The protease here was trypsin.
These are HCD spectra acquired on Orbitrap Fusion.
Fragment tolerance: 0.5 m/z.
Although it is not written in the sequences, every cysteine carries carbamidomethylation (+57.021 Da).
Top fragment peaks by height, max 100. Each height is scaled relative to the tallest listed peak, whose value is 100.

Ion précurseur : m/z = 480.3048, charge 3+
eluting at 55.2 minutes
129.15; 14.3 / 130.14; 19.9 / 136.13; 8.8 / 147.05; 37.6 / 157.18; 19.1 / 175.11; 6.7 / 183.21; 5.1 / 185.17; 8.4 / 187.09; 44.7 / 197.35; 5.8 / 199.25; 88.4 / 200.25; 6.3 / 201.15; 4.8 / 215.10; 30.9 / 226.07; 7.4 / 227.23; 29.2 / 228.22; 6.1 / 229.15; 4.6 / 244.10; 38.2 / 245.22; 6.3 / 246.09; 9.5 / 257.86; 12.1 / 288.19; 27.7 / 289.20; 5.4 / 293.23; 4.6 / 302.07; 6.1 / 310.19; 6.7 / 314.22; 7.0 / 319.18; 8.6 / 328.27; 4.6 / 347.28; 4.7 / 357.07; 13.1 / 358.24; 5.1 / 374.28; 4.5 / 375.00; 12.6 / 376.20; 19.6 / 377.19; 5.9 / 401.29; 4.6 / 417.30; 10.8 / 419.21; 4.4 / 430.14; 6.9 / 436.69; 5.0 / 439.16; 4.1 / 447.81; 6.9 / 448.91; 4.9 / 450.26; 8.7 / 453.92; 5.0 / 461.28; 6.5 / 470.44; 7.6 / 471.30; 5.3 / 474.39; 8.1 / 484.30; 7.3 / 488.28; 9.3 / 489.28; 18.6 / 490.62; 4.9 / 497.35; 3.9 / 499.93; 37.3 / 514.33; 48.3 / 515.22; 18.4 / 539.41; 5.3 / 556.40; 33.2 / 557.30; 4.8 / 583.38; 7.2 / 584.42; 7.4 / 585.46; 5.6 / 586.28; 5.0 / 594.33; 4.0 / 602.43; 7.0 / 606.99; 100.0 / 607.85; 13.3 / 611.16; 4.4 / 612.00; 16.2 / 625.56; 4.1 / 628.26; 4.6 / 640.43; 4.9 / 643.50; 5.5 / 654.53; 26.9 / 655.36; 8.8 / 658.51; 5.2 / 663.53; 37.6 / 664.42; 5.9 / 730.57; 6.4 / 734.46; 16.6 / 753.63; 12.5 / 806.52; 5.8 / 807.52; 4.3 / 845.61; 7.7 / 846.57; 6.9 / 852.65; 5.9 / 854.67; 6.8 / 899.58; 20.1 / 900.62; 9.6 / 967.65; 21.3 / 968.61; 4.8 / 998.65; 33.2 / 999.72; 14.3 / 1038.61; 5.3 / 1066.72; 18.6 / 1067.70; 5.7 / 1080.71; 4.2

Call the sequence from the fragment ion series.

With m/z 480.3048 and charge 3+, the precursor has a neutral mass of 1437.893 Da.

y ions read from the C-terminal end; the starting point is water plus a proton (19.018):
y1 147.05: +128.03 = K/Q
y2 246.09: +99.04 = V
y4 488.28: +242.19 = possibly E + L/I, or K/Q + N
y? 899.58: +411.30 = residues not identified by this step
y? 998.65: +99.07 = V
MH+ minus the last y ion: 440.25 = residues not identified by this step

The b series is read from the N-terminus and starts from a proton (1.007):
b2 227.23: +226.22 = possibly E + P, or L/I + L/I
b3 328.27: +101.04 = T
b? 854.67: +526.40 = residues not identified by this step
b? 1080.71: +226.04 = possibly E + P, or L/I + L/I
The gap from the last b ion to the whole peptide (MH+, less water) is 340.18, which corresponds to residues not identified by this step

Given the precursor mass, the b ion at 328.27 and the y ion at 998.65 break bonds that are 112.99 apart: L/I
Given the precursor mass, the b ion at 854.67 and the y ion at 899.58 break bonds that are 314.34 apart: possibly K/Q + W
Given the precursor mass, the b ion at 854.67 and the y ion at 488.28 break bonds that are 96.96 apart: P
Given the precursor mass, the b ion at 1080.71 and the y ion at 488.28 break bonds that are 129.08 apart: E
Given the precursor mass, the b ion at 1080.71 and the y ion at 246.09 break bonds that are 113.11 apart: L/I

These singly charged ions give only part of the sequence: <226.22>TLV<314.34>PELV(K/Q). Any L could be I.

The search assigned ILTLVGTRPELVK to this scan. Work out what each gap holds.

226.22 Da is IL, whose residues add up to 226.168.
314.34 Da is GTR, whose residues add up to 314.170.
Peptide mass: 1437.892 Da (calculated).

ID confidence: 98%
Labelled peaks: y1-H2O at 129.15; y1-NH3 at 130.14; y1 at 147.05; a2 at 199.25; b2 at 227.23; y2 at 246.09; b3 at 328.27; y8^2+ at 450.26; precursor-H2O^3+ at 474.39; y4 at 488.28; y9^2+ at 499.93; y10^2+ at 556.40; y11^2+ at 606.99; y12-H2O^2+ at 654.53; y12^2+ at 663.53; b8 at 854.67; y8 at 899.58; y8 iso1 at 900.62; y9 at 998.65; y9 iso1 at 999.72; b10 at 1080.71